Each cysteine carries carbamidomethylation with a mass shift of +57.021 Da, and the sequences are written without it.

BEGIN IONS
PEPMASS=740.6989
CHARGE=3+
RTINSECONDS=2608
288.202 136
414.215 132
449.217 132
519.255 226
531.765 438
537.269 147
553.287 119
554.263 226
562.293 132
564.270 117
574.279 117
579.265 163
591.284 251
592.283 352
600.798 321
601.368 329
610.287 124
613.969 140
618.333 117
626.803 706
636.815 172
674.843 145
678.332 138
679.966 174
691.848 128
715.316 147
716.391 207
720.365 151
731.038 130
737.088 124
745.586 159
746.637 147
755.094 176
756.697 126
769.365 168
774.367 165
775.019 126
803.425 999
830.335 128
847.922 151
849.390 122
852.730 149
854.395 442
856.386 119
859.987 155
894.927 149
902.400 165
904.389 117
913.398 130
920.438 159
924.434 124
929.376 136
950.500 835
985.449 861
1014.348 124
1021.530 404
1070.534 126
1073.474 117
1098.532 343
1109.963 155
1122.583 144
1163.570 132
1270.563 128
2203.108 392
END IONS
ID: DRPASTPEMLTAFSDEALLR
Probability: 90%
Modifications: none | Chemical formula: C95H154N26O33S | Explained intensity: 45% | Backbone bonds with an ion: 9 of 19 | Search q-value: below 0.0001 | Organism: Caulobacter vibrioides | Measured neutral mass: 2219.075 Da
Peak assignments: 288.20: y2; 553.29: y10-NH3++; 591.28: b11-H2O++; 601.37: y5; 610.29: b6-H2O; 618.33: y11++; 626.80: b12-H2O++; 674.84: y12-H2O++; 716.39: y6; 803.43: y7; 854.40: b8; 950.50: y8; 985.45: b9; 1021.53: y9; 1070.53: a10; 1098.53: b10; 1122.58: y10

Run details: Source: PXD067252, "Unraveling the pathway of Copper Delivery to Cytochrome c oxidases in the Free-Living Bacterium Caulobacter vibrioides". Origin (species): Caulobacter vibrioides NA1000. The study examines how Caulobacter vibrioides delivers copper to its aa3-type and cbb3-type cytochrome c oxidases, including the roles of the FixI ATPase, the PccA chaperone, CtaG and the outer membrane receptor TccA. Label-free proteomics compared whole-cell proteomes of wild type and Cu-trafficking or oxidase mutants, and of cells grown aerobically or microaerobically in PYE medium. Conditions of this sample: strain: NA1000; material: whole cells. Peptides were generated by digestion with trypsin. The instrument was timsTOF Pro.